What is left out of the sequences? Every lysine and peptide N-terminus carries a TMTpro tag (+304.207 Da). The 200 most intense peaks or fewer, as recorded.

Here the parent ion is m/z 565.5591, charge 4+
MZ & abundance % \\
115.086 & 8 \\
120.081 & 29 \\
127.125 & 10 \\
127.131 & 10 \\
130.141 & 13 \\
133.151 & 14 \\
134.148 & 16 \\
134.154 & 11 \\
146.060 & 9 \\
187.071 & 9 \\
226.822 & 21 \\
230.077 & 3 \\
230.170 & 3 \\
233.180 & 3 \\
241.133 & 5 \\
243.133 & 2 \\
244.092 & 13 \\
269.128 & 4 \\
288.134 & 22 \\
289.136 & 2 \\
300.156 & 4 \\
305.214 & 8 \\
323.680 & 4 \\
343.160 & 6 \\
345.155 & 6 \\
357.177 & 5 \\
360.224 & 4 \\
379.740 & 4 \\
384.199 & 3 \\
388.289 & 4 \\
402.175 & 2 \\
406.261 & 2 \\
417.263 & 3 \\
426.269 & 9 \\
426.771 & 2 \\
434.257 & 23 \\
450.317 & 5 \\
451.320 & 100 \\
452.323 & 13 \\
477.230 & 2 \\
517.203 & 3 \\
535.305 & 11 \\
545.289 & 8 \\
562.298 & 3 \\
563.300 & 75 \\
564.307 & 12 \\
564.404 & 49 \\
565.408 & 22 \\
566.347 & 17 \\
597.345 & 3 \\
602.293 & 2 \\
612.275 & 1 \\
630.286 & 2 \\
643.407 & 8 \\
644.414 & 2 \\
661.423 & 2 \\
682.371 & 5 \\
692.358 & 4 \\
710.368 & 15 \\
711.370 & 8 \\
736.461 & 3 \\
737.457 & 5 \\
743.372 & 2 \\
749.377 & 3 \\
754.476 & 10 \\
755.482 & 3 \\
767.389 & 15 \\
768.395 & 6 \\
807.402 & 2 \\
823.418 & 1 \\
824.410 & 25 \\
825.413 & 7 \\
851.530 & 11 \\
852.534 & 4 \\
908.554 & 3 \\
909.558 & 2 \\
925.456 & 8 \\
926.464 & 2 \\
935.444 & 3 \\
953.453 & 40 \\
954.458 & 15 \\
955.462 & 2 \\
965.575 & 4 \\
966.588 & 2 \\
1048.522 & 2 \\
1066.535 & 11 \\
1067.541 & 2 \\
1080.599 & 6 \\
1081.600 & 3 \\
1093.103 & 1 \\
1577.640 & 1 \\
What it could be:
1) EEFGGELIDGGPW[+3.9949]LK | 0.90
Mass error: -0.3 ppm
Cleavages seen: 13 of 14
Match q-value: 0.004
Residues the ladder does not order: W13-L14
Explained peaks:
- y1 +K, 451.32
- y3 +W[+3.9949]L, 754.48
- y4 +P, 851.53
- y4^2, 426.27
- y5 +G, 908.55
- y6 +G, 965.58
- y7 +D, 1080.60
- y8^2 +I, 597.35
- b1 +E, 434.26
- b2 +E, 563.30
- b3 +F, 710.37
- b4 +G, 767.39
- b5 +G, 824.41
- b6 +E, 953.45
- b7 +L, 1066.54
- y3-17, 737.46
- b2-18, 545.29
- b3-18, 692.36
- b4-18, 749.38
- b6-18, 935.44
- b7-18, 1048.52
- a1, 406.26
- a2, 535.31
- a3, 682.37
- a6, 925.46
- int(GE), 187.07
- int(DGG), 230.08
- int(EL), 243.13
- int(GGE), 244.09
- int(PW[+3.9949]), 288.13
- int(GEL), 300.16
- int(IDGG), 343.16
- int(GPW[+3.9949]), 345.16
- int(GGEL), 357.18
- int(GGPW[+3.9949]), 402.18
- imm(F), 120.08
- cleaved tag, 305.21
- reporter, 127.13
- reporter, 127.13
- reporter, 130.14
- reporter, 133.15
- reporter, 134.15
- reporter, 134.15
- int(PW[+3.9949]) iso1, 289.14
- y4^2 iso1, 426.77
- y1 iso1, 452.32
- b2 iso1, 564.31
- b3 iso1, 711.37
- y3 iso1, 755.48
- b4 iso1, 768.40
- b5 iso1, 825.41
- y4 iso1, 852.53
- y5 iso1, 909.56
- a6 iso1, 926.46
- b6 iso1, 954.46
- b6 iso2, 955.46
- b7 iso1, 1067.54
- y7 iso1, 1081.60

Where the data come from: Digestion: trypsin. Spectra were acquired on Orbitrap Fusion Lumos.